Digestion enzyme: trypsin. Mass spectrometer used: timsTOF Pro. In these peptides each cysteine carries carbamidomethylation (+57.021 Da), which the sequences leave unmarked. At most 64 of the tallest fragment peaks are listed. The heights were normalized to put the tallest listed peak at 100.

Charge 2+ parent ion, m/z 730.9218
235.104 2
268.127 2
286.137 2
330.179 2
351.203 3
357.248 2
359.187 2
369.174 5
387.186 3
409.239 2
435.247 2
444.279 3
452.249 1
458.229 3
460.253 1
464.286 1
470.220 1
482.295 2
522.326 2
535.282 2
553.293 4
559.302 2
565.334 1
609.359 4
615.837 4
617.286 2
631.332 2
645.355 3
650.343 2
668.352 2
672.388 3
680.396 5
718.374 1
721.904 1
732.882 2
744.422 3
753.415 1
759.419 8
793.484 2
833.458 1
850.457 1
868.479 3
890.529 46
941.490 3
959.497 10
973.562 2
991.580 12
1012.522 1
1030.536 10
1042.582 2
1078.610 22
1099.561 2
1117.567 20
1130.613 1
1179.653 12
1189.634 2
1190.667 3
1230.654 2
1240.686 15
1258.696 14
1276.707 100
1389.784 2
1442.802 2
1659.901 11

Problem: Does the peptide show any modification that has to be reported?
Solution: No modifications to list.

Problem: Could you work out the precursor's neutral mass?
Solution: 1459.829 Da; that is (m/z − 1.00728) times 2.

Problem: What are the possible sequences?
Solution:
  ALPTSTPLASIYVK, 99%

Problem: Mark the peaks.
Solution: int. PTS-H2O 268.127 | int. PTS 286.137 | int. PTST 387.186 | y3 409.239 | b5-H2O 452.249 | int. PLASI 482.295 | y4 522.326 | b6-H2O 553.293 | y5 609.359 | int. PLASIY 645.355 | b7-H2O 650.343 | b7 668.352 | y6 680.396 | prec-H2O++ 721.904 | y7 793.484 | y8 890.529 | y9-H2O 973.562 | y9 991.580 | y10 1078.610 | y11 1179.653 | y12-H2O 1258.696 | y12 1276.707 | y13 1389.784

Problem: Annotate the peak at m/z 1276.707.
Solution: The peak at m/z 1276.707 belongs to y12, i.e. the last 12 residues (PTSTPLASIYVK), charge 1+.

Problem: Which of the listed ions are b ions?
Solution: b7.